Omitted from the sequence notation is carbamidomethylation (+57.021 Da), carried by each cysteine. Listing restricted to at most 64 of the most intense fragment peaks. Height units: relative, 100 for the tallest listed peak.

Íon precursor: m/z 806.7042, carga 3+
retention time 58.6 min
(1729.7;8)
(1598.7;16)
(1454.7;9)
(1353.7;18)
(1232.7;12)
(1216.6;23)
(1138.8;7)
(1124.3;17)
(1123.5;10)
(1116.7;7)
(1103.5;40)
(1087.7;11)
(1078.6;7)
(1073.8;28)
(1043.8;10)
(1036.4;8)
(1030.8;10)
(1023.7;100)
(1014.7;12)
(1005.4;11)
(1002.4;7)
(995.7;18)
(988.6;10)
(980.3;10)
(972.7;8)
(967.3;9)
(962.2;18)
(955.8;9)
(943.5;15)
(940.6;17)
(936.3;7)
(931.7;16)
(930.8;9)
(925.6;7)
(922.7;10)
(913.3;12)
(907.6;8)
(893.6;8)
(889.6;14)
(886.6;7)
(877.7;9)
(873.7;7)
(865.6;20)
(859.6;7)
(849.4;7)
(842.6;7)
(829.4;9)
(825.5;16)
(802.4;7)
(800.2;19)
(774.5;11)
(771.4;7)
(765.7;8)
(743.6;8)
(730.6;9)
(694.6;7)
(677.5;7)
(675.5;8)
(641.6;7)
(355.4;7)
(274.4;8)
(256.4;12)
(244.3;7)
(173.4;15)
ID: TATVGGAMMGSTHIYDMTTVMSR
ID confidence: secure, 99%
Elemental formula: C99H164N28O34S4
Calculated mass: 2417.0848 Da
Precursor mass error: +2.5 ppm
Backbone bonds with an ion: 15 of 22
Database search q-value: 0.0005
From protein: Splicing factor 3B subunit 2 isoform X1 (SF3B2, A0ABM5F3N9)
Taxon: Pogona vitticeps
Observed mass: 2417.091 Da
Residues whose order the peaks leave open: T1-A2, G5-A7, T19-R23
Peak labels:
mz,ion
173.4,b2
274.4,b3
355.4,b4-H2O
694.6,y6
771.4,y13 2+
800.2,y14 2+
802.4,b9-H2O
825.5,y7
849.4,a10
859.6,b10-H2O
865.6,y15 2+
913.3,b18 2+
930.8,y16 2+
940.6,y8
1014.7,y19-H2O 2+
1023.7,y19 2+
1103.5,y9
1123.5,y21 2+
1216.6,y10
1353.7,y11
1454.7,y12
1598.7,y14
1729.7,y15

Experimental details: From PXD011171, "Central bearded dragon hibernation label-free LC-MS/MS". The sample was sourced from Pogona vitticeps. Enzyme: trypsin. Source instrument: Orbitrap Fusion Lumos. Fragment tolerance: 0.5 m/z.